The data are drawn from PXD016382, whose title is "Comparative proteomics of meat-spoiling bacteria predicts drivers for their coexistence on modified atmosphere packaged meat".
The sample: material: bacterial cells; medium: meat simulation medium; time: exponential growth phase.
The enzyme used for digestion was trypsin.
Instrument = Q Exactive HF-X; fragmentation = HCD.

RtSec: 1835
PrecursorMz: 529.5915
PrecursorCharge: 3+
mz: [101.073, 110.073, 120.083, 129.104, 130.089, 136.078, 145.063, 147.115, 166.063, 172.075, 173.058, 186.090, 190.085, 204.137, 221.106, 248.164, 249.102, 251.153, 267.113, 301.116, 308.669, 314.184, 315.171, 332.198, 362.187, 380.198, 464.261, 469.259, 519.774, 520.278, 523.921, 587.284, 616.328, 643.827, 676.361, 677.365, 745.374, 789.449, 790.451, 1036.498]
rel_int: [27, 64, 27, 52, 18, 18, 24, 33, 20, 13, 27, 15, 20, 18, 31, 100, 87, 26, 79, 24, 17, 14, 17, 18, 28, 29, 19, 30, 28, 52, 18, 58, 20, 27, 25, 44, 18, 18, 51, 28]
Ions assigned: y1 +K = 147.115; y2 +G = 204.137; y3 +Q = 332.198; y4 +H = 469.259; y5 +F = 616.328; y5++ = 308.669; y6 +E = 745.374; y8 +YQ = 1036.498; y9++ +H = 587.284; y10++ +I = 643.827; b2 +DG = 173.058; b3 +Q = 301.116; y1-H2O = 129.104; y1-NH3 = 130.089; y3-NH3 = 315.171; a2 = 145.063; prec-NH3+++ = 523.921; imm. Q = 101.073; imm. H = 110.073; imm. F = 120.083; imm. Y = 136.078
Sequence: DGQIHYQEFHQGK (confidence 99%)
Mods: none | Matched intensity: 46% | Bond coverage: 10 of 12 | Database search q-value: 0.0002 | From protein: DNA gyrase subunit B (gyrB, A0AAW8RA03) | Taxon: Carnobacterium divergens | Observed mass: 1585.753 Da | Residues whose order the peaks leave open: D1-G2, Y6-Q7